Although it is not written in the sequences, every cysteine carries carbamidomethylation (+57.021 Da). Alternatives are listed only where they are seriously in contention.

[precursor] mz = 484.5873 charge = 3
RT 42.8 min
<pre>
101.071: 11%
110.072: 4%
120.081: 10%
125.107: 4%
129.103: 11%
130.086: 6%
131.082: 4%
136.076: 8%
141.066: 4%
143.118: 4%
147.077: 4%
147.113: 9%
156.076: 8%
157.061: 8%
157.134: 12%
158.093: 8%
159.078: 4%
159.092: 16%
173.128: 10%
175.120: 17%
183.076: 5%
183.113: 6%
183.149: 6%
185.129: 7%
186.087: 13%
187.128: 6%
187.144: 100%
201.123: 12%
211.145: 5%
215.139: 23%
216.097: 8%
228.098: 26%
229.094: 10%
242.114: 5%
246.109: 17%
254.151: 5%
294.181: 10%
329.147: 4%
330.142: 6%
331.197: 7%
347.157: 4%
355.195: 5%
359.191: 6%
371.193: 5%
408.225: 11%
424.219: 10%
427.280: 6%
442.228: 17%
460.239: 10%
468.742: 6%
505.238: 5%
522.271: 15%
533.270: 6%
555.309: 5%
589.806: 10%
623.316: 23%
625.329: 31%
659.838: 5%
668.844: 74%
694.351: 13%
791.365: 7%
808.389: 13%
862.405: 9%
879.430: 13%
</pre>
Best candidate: TLSSAIANATNNFK [very strong, 99%]
Monoisotopic mass: 1450.7416 Da
Fragment matches:
147.113 → y1
294.181 → y2
408.225 → y3
522.271 → y4
623.316 → y5
694.351 → y6
808.389 → y7
879.430 → y8
215.139 → b2
460.239 → b5
129.103 → y1-H2O
130.086 → y1-NH3
505.238 → y4-NH3
791.365 → y7-NH3
862.405 → y8-NH3
371.193 → b4-H2O
442.228 → b5-H2O
555.309 → b6-H2O
187.144 → a2
131.082 → internal SA-CO
141.066 → internal SA-H2O
157.134 → internal AI-CO
158.093 → internal AN-CO
159.078 → internal SA
173.128 → internal LS-CO
183.113 → internal LS-H2O
185.129 → internal AI
186.087 → internal AN
201.123 → internal LS
216.097 → internal TN
228.098 → internal SSA-H2O
229.094 → internal NN
246.109 → internal SSA
330.142 → internal TNN
359.191 → internal LSSA
120.081 → immonium F

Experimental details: Cleavage enzyme: trypsin. Spectra from Q Exactive HF, fragmentation method HCD.